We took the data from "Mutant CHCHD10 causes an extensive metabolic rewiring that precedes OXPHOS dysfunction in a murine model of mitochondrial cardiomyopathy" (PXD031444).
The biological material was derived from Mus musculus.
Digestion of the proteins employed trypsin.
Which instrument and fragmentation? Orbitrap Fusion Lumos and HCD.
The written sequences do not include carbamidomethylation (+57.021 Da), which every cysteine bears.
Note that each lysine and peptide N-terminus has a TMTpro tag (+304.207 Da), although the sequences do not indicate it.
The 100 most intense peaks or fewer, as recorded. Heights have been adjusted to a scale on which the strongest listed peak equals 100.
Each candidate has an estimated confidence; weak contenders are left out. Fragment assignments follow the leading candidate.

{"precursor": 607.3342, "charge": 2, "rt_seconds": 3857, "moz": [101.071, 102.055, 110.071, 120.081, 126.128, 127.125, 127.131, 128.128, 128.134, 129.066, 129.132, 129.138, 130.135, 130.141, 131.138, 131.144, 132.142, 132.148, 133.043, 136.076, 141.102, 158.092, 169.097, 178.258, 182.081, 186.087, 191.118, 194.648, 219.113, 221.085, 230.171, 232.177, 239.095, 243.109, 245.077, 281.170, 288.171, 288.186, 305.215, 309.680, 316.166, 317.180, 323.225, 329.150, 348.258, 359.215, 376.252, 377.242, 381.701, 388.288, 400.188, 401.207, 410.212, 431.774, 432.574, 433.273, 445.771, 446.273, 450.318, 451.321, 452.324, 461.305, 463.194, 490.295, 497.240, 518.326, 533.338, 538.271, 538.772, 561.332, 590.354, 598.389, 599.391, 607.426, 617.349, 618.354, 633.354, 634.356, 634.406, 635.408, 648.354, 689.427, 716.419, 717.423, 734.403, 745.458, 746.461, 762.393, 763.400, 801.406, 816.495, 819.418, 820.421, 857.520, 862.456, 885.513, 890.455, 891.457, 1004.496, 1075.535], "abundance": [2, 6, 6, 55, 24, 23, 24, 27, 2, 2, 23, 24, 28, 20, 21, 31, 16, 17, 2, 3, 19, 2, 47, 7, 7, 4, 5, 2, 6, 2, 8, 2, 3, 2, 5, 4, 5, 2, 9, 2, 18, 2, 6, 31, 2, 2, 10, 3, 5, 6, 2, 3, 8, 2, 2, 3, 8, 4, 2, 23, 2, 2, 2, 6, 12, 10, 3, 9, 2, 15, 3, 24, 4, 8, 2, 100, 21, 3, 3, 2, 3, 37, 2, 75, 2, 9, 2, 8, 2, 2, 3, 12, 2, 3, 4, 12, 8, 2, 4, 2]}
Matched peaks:
182.081,y1 +Y
329.150,y2 +F
400.188,y3 +A
497.240,y4 +P
376.252,b1 +A
433.273,b2 +G
490.295,b3 +G
561.332,b4 +A
618.354,b5 +G
717.423,b6 +V
885.513,b8 +PA
348.258,a1
533.338,a4
590.354,a5
689.427,a6
857.520,a8
101.071,int GA-28
129.066,int GA
141.102,int PA-28
169.097,int PA
186.087,int GGA
191.118,int AF-28
219.113,int AF
243.109,int GGAG
316.166,int PAF
120.081,imm. F
136.076,imm. Y
305.215,tag ion
126.128,tag reporter
127.125,tag reporter
127.131,tag reporter
128.128,tag reporter
128.134,tag reporter
129.132,tag reporter
129.138,tag reporter
130.135,tag reporter
130.141,tag reporter
131.138,tag reporter
131.144,tag reporter
132.142,tag reporter
132.148,tag reporter
First choice: AGGAGVPAFY
Confidence: very high
Also possible: n/a
Modified residues: only the fixed ones; Elemental formula: C51[13C]7H85N11[15N]2O15; Monoisotopic mass: 1212.6464 Da; Error: +6.2 ppm; Cleavages seen: 9 of 9; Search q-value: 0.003; Precursor neutral mass: 1212.654 Da; Peptide ends: one end was not made by the enzyme; Order not fixed by the main ion series: none